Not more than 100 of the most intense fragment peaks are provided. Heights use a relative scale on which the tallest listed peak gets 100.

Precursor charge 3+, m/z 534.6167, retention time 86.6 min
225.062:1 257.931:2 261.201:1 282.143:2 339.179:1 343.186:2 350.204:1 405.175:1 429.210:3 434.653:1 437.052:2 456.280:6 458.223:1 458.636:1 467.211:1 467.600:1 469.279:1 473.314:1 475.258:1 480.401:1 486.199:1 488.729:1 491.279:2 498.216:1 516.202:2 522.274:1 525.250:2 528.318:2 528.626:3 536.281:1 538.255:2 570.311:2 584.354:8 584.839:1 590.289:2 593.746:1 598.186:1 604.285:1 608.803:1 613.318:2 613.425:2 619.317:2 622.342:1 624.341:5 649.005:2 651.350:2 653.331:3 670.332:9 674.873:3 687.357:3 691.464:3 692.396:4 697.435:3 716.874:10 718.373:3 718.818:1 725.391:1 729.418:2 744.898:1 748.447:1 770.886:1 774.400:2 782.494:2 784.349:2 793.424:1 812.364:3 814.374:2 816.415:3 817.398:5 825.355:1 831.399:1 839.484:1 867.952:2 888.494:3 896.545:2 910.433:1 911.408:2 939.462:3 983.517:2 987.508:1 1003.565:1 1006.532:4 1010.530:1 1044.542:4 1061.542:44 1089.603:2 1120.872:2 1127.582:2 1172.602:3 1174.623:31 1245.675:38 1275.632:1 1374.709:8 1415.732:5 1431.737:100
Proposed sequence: GLGEALGGLFGGGGQRR
Conf.: 90%
Error: -9.4 ppm; Intensity explained: 59%; Bond coverage: 6 of 16; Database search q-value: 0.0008; Protein: Calpain small subunit 2 (CAPNS2, Q96L46); Residues: 14-30; Protein's organism: Homo sapiens; Measured neutral mass: 1600.828 Da
Assignments: 528.626 [precursor-H2O+++], 613.318 [y6-NH3], 670.332 [y7-NH3], 687.357 [y7], 817.398 [y8-NH3], 987.508 [y10-NH3], 1044.542 [y11-NH3], 1061.542 [y11], 1174.623 [y12], 1245.675 [y13], 1374.709 [y14], 1431.737 [y15]

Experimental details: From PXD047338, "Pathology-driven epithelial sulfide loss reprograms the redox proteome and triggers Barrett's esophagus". Species of origin: Homo sapiens. Experimental condition: material: esophageal biopsy. The protease here was trypsin. Note that the instrument was timsTOF Pro 2.